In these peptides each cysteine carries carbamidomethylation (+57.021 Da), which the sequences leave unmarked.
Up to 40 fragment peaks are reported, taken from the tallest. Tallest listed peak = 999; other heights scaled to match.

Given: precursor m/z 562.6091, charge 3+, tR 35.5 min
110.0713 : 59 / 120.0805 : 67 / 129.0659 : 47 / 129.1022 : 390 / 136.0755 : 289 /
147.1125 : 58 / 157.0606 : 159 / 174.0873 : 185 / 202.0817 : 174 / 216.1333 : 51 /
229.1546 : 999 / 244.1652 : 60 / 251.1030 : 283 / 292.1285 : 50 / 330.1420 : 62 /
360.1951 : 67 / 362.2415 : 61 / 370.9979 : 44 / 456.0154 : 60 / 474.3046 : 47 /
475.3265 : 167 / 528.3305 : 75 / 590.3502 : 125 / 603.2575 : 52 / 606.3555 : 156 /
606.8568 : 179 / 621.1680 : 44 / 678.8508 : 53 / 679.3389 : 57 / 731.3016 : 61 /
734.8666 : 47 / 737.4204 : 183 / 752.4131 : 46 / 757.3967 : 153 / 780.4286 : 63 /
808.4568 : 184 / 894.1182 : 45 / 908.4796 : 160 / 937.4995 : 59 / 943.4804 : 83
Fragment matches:
147.11 y1
362.24 y3
475.33 y4
590.35 y5
737.42 y6
808.46 y7
937.50 y8
678.85 y12^2
202.08 b2
330.14 b3
129.10 y1-18
603.26 b6-18
731.30 b7-18
174.09 a2
292.13 int GAY
120.08 imm. F
136.08 imm. Y
Top hit: NSQGAYQEAFDISKK
Confidence: confident
Theoretical neutral mass: 1684.8057 Da; Share of listed intensity explained: 43%; Species: Homo sapiens; Observed mass: 1684.805 Da; Order taken from the database: N1-S2, G4-Q7, S13-K14

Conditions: The sample was sourced from Homo sapiens. The data were collected using HCD fragmentation.